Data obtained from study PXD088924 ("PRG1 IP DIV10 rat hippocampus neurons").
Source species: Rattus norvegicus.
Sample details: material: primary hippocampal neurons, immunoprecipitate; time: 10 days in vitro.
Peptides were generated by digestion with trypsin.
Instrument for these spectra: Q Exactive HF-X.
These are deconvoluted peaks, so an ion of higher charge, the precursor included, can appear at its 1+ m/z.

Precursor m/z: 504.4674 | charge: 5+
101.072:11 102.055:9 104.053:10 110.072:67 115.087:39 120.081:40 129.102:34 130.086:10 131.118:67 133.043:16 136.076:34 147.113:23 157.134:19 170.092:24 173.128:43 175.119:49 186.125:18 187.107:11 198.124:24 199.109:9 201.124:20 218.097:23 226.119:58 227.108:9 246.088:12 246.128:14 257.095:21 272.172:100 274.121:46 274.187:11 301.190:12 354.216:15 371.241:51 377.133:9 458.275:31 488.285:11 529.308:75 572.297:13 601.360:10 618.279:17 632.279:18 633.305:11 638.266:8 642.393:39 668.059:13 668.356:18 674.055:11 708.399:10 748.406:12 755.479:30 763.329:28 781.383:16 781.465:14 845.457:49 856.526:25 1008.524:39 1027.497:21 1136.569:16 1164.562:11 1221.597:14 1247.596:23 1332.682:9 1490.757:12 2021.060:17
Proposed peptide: IC[+57.0215]PQPEEHRIQHHTLLASPVR (prob. 90%)
Theoretical neutral mass: 2517.3023 Da
Explained intensity: 33%
Bonds covered: 9 of 20
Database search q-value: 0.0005
Species: Bos taurus
Precursor neutral mass: 2517.301 Da
What each peak is: {"101.072": "imm. Q", "102.055": "imm. E", "110.072": "imm. H", "133.043": "imm. C(cam)", "175.119": "y1", "186.125": "y3²⁺", "246.128": "a2", "274.121": "b2", "274.187": "y2", "354.216": "y3-NH3", "371.241": "y3", "458.275": "y4", "488.285": "y9-H2O²⁺", "529.308": "y5", "642.393": "y6", "755.479": "y7", "856.526": "y8"}